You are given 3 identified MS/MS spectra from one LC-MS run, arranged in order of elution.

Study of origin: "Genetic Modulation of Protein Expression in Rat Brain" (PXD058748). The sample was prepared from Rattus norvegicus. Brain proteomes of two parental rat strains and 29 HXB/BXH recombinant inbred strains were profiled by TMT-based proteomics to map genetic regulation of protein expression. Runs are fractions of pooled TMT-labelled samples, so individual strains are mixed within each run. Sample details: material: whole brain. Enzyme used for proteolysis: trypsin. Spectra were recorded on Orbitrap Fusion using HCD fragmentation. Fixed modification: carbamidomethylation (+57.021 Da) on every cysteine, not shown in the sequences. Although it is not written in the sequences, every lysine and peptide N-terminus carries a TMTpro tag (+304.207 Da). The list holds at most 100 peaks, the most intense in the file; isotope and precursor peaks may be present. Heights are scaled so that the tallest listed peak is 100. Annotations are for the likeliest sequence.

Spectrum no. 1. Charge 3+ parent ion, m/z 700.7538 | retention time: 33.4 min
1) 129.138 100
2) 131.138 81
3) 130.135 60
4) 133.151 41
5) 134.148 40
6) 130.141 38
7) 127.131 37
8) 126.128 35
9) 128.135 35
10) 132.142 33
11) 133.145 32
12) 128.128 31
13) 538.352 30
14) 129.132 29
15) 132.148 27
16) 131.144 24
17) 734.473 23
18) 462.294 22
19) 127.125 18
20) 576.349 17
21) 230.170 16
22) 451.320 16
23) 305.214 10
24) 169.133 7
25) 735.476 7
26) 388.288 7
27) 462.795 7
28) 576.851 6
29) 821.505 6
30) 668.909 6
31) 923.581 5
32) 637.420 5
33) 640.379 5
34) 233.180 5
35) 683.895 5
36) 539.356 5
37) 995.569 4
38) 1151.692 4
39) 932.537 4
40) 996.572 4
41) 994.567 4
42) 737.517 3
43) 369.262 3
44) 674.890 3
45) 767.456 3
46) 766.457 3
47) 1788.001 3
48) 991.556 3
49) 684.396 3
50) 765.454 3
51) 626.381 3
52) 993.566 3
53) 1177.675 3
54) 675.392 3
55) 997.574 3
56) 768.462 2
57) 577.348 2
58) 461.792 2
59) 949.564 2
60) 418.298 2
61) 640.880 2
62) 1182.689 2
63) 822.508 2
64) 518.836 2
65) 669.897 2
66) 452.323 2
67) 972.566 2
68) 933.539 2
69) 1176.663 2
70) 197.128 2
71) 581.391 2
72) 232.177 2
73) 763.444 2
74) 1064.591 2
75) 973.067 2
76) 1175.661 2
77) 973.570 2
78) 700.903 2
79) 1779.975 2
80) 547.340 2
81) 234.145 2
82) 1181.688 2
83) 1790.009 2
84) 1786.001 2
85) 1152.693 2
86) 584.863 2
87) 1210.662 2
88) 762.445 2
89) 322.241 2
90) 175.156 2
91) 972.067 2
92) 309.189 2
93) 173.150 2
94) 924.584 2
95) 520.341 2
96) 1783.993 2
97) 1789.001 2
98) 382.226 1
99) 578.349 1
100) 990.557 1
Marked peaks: 451.320 [y1], 538.352 [y2], 637.420 [y3], 734.473 [y4], 821.505 [y5], 949.564 [y6], 1064.591 [y7], 1177.675 [y8], 737.517 [b1], 369.262 [b1^2], 923.581 [b3], 462.294 [b3^2], 518.836 [b4^2], 1151.692 [b5], 576.349 [b5^2], 640.379 [b6^2], 683.895 [b7^2], 520.341 [y2-H2O], 932.537 [y6-NH3], 674.890 [b7-H2O^2], 169.133 [int(PV-CO)], 197.128 [int(PV)], 305.214 [tag ion], 126.128 [reporter ion], 127.125 [reporter ion], 127.131 [reporter ion], 128.128 [reporter ion], 128.135 [reporter ion], 129.132 [reporter ion], 129.138 [reporter ion], 130.135 [reporter ion], 130.141 [reporter ion], 131.138 [reporter ion], 131.144 [reporter ion], 132.142 [reporter ion], 132.148 [reporter ion], 133.145 [reporter ion], 133.151 [reporter ion], 134.148 [reporter ion], 452.323 [y1 isotope], 462.795 [b3^2 isotope], 539.356 [y2 isotope], 576.851 [b5^2 isotope], 577.348 [b5^2 2nd isotope], 640.880 [b6^2 isotope], 675.392 [b7-H2O^2 isotope], 684.396 [b7^2 isotope], 735.476 [y4 isotope], 822.508 [y5 isotope], 924.584 [b3 isotope], 933.539 [y6-NH3 isotope], 1152.693 [b5 isotope]
Likeliest peptide: KADIDQSPVSK - 99%
Theoretical neutral mass: 2099.2408 Da | Matched intensity: 88%

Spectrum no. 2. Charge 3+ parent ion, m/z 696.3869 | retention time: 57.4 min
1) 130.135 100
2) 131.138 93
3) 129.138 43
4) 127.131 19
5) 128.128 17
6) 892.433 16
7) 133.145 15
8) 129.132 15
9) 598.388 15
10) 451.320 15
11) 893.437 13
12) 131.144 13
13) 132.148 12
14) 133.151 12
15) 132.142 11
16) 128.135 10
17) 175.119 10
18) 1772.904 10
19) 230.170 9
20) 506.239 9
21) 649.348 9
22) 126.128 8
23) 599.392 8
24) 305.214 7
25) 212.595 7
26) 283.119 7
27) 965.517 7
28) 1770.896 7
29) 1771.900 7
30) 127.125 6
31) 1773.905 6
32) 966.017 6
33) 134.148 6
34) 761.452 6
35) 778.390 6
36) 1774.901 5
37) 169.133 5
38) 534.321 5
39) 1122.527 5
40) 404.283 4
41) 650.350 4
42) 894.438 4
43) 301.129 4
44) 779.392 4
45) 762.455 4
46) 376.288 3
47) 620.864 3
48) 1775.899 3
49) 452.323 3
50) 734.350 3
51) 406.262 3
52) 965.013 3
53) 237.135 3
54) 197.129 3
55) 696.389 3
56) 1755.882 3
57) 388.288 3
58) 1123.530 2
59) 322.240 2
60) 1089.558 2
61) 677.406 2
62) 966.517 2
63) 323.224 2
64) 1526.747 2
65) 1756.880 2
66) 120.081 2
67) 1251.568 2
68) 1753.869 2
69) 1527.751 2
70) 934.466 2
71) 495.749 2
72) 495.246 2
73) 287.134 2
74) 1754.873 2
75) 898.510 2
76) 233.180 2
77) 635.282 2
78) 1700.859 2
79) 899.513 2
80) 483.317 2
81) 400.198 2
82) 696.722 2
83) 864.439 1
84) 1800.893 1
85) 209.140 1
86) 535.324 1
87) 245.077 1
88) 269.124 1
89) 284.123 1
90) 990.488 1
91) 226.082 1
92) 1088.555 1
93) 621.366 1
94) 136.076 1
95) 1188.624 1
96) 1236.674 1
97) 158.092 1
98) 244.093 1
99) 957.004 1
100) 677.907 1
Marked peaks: 175.119 [y1], 506.239 [y4], 635.282 [y5], 734.350 [y6], 934.466 [y8], 1122.527 [y10], 1251.568 [y11], 404.283 [b1], 483.317 [b3^2], 620.864 [b6^2], 677.406 [b7^2], 158.092 [y1-NH3], 287.134 [y2-NH3], 376.288 [a1], 696.389 [precursor^3], 305.214 [tag ion], 126.128 [reporter ion], 127.125 [reporter ion], 127.131 [reporter ion], 128.128 [reporter ion], 128.135 [reporter ion], 129.132 [reporter ion], 129.138 [reporter ion], 130.135 [reporter ion], 131.138 [reporter ion], 131.144 [reporter ion], 132.142 [reporter ion], 132.148 [reporter ion], 133.145 [reporter ion], 133.151 [reporter ion], 134.148 [reporter ion], 621.366 [b6^2 isotope], 677.907 [b7^2 isotope], 696.722 [precursor^3 isotope], 1123.530 [y10 isotope]
Likeliest peptide: VKEGMSIVEAMER - 99%
Theoretical neutral mass: 2086.1412 Da | Matched intensity: 63%

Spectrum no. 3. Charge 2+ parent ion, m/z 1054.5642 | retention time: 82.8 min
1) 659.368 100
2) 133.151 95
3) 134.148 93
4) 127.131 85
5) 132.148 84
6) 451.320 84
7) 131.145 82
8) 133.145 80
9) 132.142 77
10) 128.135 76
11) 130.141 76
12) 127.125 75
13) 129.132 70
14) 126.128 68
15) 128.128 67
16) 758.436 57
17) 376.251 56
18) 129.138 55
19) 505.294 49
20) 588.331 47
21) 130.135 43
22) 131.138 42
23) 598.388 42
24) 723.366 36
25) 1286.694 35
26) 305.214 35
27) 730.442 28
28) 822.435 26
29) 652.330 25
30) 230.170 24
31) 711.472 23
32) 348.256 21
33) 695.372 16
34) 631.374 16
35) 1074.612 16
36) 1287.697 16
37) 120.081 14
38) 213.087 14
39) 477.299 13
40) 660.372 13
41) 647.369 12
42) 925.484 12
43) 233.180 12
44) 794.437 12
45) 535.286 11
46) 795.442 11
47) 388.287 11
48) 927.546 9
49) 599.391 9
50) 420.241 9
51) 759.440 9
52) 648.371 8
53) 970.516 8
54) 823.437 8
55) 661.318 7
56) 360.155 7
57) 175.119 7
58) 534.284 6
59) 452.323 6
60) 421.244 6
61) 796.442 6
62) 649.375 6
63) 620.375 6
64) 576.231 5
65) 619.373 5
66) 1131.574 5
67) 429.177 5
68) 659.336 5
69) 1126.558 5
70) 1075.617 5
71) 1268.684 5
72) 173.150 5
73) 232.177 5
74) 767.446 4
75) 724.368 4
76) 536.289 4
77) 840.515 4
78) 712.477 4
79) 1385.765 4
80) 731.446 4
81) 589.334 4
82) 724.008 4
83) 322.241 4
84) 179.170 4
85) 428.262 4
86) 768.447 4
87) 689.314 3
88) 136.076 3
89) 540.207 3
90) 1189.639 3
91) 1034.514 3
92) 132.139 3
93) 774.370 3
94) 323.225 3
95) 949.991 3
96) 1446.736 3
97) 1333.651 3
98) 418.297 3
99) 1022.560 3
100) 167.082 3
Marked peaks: 451.320 [y1], 598.388 [y2], 711.472 [y3], 840.515 [y4], 927.546 [y5], 1074.612 [y6], 1189.639 [y7], 1286.694 [y8], 1385.765 [y9], 376.251 [b1], 505.294 [b2], 652.330 [b3], 723.366 [b4], 822.435 [b5], 1034.514 [b7], 1268.684 [y8-H2O], 588.331 [b3-CH4SO], 659.368 [b4-CH4SO], 758.436 [b5-CH4SO], 970.516 [b7-CH4SO], 1333.651 [b10-CH4SO], 1446.736 [b11-CH4SO], 348.256 [a1], 477.299 [a2], 695.372 [a4], 794.437 [a5], 1022.560 [precursor-CH4SO^2], 213.087 [int(PD)], 360.155 [int(PDF)], 576.231 [int(PDFSE)], 689.314 [int(PDFSEL)], 120.081 [imm(F)], 305.214 [tag ion], 126.128 [reporter ion], 127.125 [reporter ion], 127.131 [reporter ion], 128.128 [reporter ion], 128.135 [reporter ion], 129.132 [reporter ion], 129.138 [reporter ion], 130.135 [reporter ion], 130.141 [reporter ion], 131.138 [reporter ion], 131.145 [reporter ion], 132.139 [reporter ion], 132.142 [reporter ion], 132.148 [reporter ion], 133.145 [reporter ion], 133.151 [reporter ion], 134.148 [reporter ion], 452.323 [y1 isotope], 589.334 [b3-CH4SO isotope], 599.391 [y2 isotope], 660.372 [b4-CH4SO isotope], 712.477 [y3 isotope], 724.368 [b4 isotope], 759.440 [b5-CH4SO isotope], 795.442 [a5 isotope], 796.442 [a5 2nd isotope], 823.437 [b5 isotope], 1075.617 [y6 isotope], 1287.697 [y8 isotope]
Likeliest peptide: AEM(+15.99)AVPDFSELFK - 99%
Theoretical neutral mass: 2107.1157 Da | Matched intensity: 88%